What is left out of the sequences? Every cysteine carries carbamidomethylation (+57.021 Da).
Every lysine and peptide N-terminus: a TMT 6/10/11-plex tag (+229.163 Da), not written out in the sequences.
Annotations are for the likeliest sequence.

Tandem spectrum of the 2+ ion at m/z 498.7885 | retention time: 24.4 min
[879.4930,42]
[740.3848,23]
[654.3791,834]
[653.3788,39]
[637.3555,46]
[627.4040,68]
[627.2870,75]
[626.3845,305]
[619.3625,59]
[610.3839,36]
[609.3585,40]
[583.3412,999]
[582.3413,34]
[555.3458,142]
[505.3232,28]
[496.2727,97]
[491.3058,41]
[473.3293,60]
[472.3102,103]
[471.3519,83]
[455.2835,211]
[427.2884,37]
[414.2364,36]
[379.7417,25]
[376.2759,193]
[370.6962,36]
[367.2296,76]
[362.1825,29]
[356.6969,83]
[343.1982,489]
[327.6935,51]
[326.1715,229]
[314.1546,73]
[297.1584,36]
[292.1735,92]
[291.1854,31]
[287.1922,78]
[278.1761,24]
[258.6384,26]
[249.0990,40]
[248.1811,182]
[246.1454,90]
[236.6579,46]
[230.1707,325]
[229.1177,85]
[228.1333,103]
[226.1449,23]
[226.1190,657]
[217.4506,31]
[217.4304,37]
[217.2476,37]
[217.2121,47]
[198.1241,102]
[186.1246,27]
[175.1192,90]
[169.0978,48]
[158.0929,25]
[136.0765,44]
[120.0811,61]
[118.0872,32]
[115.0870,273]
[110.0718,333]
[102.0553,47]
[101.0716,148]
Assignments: 583.3412 is b4, 654.3791 is b5, 226.1190 is internal PQ, 343.1982 is y3, 230.1707 is whole tag, 626.3845 is a5, 326.1715 is y3-NH3, 455.2835 is b3, 101.0716 is immonium Q, 555.3458 is a4, 228.1333 is y2-H2O, 198.1241 is internal PQ-CO, 246.1454 is y2, 229.1177 is y2-NH3, 287.1922 is b1, 169.0978 is internal PA, 637.3555 is b5-NH3, 879.4930 is b7, 427.2884 is a3, 297.1584 is internal PAQ, 414.2364 is y4, 118.0872 is y1
Best match: GPAQAPQV
Match confidence: 0.99
Formula: C41[13C]4H74N11[15N]O13
Theoretical neutral mass: 995.5603 Da
Matched intensity: 64%
From protein: Copine-1 (Cpne1, D4A1R8)
Species: Rattus norvegicus
Observed mass: 995.562 Da

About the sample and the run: The sample originates from Rattus norvegicus. Conditions of this sample: material: adenohypophysis; multiplexed conditions: negative control and GnRH (gonadorelin) treated. The peptides come from proteins digested with trypsin. The fragmentation method was HCD, and the measurements were made on Q Exactive HF.